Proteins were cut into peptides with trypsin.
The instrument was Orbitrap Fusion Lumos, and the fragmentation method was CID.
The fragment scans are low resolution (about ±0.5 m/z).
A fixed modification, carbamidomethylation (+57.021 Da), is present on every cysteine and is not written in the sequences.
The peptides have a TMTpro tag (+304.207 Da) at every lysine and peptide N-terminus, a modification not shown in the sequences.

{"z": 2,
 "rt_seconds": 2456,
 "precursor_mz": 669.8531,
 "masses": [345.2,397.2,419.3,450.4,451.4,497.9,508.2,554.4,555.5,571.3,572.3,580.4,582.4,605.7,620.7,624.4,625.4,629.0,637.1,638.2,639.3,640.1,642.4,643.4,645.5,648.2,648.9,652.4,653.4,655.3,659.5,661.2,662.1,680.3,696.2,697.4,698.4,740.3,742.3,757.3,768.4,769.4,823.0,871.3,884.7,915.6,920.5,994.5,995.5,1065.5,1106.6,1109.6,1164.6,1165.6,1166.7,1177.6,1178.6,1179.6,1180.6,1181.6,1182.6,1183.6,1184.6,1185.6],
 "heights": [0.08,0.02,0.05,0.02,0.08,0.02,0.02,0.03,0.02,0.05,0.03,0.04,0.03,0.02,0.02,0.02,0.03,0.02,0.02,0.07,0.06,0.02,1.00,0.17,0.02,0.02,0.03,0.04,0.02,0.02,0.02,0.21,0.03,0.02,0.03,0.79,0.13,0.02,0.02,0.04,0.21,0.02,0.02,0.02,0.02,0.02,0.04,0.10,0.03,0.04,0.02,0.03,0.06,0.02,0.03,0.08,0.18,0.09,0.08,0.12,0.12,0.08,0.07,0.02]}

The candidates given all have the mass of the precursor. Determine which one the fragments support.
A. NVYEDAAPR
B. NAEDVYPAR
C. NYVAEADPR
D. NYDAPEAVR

Which one? D, NYDAPEAVR. Count of matched b and y ions: 3 for A, 4 for B, 5 for C and 12 for D.

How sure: 99%
Interpreted peaks:
y3: 345.2
b1: 419.3
y5: 571.3
b2: 582.4
y6-H2O: 624.4
y6-NH3: 625.4
y6: 642.4
y6 isotope: 643.4
p-H2O^2: 661.2
b3-NH3: 680.3
b3: 697.4
b3 isotope: 698.4
y7: 757.3
b4: 768.4
b4 isotope: 769.4
y8: 920.5
b6: 994.5
b6 isotope: 995.5
b7: 1065.5
b8: 1164.6
b8 isotope: 1165.6